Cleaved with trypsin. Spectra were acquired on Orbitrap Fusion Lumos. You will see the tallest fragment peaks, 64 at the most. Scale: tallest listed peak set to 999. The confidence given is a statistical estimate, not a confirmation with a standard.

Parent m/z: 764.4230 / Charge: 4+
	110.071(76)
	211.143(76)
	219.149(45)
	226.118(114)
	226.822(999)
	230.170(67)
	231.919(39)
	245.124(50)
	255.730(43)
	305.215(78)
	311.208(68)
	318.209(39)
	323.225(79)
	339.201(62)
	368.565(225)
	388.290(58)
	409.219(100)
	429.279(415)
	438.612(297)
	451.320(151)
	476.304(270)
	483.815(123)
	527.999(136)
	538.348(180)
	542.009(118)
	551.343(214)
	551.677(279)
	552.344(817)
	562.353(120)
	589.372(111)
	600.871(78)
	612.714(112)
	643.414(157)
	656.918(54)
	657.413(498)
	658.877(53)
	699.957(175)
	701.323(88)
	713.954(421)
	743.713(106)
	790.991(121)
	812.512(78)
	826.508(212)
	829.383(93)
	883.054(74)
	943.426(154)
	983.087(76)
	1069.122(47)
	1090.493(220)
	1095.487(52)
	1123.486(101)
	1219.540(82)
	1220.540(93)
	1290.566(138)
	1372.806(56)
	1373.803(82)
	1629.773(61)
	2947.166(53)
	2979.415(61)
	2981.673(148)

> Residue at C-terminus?
Arginine, symbol R.

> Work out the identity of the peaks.
y3 = 409.219; y5 = 701.323; y6 = 829.383; y7 = 943.426; y8 = 1090.493; y9 = 1219.540; y10 = 1290.566; b3++ = 483.815; b4++ = 552.344; b4+++ = 368.565; b5++ = 600.871; b6++ = 657.413; b6+++ = 438.612; b7++ = 713.954; b7+++ = 476.304; b9++ = 790.991; b10++ = 826.508; b10+++ = 551.343; b11++ = 883.054; b12+++ = 612.714; b13++ = 983.087; y2-NH3 = 245.124; internal PL = 211.143; internal PGA = 226.118; internal LPGA = 339.201; imm H = 110.071; whole tag = 305.215; b10+++ isotope = 551.677; y9 isotope = 1220.540

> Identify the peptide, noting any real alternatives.
1. (+304.21)-K(+304.21)TQHPLLPGAIAEFNQYEFSR (0.99)

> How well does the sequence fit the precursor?
Since the calculated m/z is 764.4219, the error works out to +1.5 ppm.